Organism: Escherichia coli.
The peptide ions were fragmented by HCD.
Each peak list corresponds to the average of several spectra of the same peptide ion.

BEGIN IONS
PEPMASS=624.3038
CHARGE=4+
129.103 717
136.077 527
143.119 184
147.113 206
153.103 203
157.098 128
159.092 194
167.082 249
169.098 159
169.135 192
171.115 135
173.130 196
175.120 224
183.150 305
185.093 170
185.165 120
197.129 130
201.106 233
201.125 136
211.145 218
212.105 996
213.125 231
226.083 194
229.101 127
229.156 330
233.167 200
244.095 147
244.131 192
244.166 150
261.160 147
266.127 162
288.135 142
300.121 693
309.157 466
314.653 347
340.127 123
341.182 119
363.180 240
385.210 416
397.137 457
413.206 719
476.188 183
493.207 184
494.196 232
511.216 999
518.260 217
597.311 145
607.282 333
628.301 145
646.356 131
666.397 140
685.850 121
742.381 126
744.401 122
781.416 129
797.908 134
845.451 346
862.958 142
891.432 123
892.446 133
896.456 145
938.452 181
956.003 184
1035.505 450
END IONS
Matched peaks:
  129.103 y1-H2O
  136.077 immonium Y
  147.113 y1
  159.092 immonium W
  226.083 b2
  340.127 b3
  666.397 y5
  685.850 y11^2+
  742.381 y12^2+
  781.416 y6
  797.908 y13-NH3^2+
  862.958 y14^2+
  896.456 y7
  956.003 y15^2+
Candidate: E[-18.0106]NNPM[+15.9949]WIQLHSHLDDSLYRK - fairly confident
Formula: C110H164N32O33S
Monoisotopic mass: 2493.1859 Da
Intensity explained: 19%
Bonds covered: 10 of 19
Protein: Uxu operon transcriptional regulator (uxuR, P39161)
Protein's organism: Escherichia coli
Order not shown by the fragments: E1-N2, P4-M5, I7-Q8, H10-L13, S16-R19